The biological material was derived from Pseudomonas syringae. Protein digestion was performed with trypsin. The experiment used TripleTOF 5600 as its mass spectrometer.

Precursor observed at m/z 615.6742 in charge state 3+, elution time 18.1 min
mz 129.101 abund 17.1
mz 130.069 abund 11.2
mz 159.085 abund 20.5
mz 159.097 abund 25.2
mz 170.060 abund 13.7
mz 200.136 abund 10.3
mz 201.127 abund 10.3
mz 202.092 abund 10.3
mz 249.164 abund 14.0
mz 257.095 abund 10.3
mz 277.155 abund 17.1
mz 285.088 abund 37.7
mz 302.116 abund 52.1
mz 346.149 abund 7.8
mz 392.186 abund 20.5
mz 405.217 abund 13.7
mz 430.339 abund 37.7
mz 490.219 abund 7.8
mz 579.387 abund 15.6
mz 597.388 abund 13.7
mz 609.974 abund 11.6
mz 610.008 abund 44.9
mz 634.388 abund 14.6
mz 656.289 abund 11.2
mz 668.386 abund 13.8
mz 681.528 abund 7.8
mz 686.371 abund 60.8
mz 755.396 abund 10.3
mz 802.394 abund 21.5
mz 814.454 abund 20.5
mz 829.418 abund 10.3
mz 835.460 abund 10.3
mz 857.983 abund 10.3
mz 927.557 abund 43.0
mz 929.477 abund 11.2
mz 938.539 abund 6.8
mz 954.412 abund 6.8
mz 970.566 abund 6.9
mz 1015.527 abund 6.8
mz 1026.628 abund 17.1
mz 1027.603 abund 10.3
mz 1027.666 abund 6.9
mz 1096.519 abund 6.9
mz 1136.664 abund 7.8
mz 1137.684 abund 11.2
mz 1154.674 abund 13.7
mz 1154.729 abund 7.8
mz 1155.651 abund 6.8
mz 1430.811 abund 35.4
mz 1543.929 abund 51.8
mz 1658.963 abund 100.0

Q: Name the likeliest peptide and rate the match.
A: WDLYIQVLKPEELAK - 99%

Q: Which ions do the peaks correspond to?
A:
201.13  y2-NH3
277.16  internal-LY
302.12  b2
392.19  internal-DLY
405.22  internal-YIQ
610.01  precursor-NH3+++
634.39  y11++
686.37  y6
802.39  b6-NH3
814.45  y7
927.56  y8
1026.63  y9
1136.66  y10-H2O
1154.67  y10
1430.81  y12
1543.93  y13
1658.96  y14

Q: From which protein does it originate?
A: Catalase (SAMN05444065_11151, A0AB38BWK1), residues 279 to 293.